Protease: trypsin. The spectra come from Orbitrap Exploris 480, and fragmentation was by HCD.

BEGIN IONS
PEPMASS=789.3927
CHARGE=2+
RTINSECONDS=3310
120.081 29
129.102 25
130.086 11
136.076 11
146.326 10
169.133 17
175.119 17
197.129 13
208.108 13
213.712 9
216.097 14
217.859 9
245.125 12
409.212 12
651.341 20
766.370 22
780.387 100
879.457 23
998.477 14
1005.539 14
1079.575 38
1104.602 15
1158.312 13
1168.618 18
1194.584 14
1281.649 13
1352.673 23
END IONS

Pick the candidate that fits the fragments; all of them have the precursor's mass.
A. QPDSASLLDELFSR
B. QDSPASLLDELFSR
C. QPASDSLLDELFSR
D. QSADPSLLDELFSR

C, i.e. QPASDSLLDELFSR.

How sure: 99%
Fragment matches: imm. F at 120.08; y_1 at 175.12; b_2-H2O at 208.11; y_2-NH3 at 245.13; y_3 at 409.21; y_5 at 651.34; y_6 at 766.37; precursor-H2O 2+ at 780.39; y_7 at 879.46; y_9 at 1079.58; y_10 at 1194.58; y_11 at 1281.65; y_12 at 1352.67